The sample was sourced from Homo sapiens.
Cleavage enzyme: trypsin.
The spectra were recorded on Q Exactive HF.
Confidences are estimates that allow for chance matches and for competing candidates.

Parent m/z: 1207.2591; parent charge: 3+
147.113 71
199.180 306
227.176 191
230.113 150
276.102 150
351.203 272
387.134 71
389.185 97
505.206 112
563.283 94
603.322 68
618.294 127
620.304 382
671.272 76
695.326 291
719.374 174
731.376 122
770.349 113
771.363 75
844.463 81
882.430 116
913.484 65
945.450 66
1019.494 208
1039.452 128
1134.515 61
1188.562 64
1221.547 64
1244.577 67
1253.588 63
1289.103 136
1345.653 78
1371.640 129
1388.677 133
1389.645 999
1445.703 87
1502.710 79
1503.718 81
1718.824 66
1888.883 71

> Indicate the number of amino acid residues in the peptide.
34 residues in total.

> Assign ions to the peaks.
147.11 = y1 +K, 351.20 = y3 +GF, 563.28 = y5 +PN(deam), 620.30 = y6 +G, 719.37 = y7 +V, 882.43 = y8 +Y, 1019.49 = y9 +H, 1134.52 = y10 +D, 1221.55 = y11 +S, 1389.65 = y13 +PA, 695.33 = y13++, 1888.88 = y18, 1188.56 = y23++, 227.18 = b2 +LI, 603.32 = b5 +TQM(ox), 731.38 = b6 +Q, 844.46 = b7 +L, 1371.64 = y13-H2O, 1244.58 = y24-NH3++, 913.48 = b8-H2O, 199.18 = a2, 230.11 = internal TQ, 276.10 = internal QM(ox), 389.19 = internal M(ox)QL, 505.21 = internal TQM(ox)Q

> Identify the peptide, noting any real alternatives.
LITQM(ox)QLSLAESEASLGNTNIPASDHYVGPN(deam)GFK
Conf.: 0.98
Runners-up: -

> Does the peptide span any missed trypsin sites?
Missed cleavages: none.

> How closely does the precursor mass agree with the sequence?
The expected m/z is 1207.2577, making the error +1.2 ppm.

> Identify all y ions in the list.
y1, y3, y5, y6, y7, y8, y9, y10, y11, y13, y18 and y23.

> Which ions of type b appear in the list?
b2, b5, b6 and b7.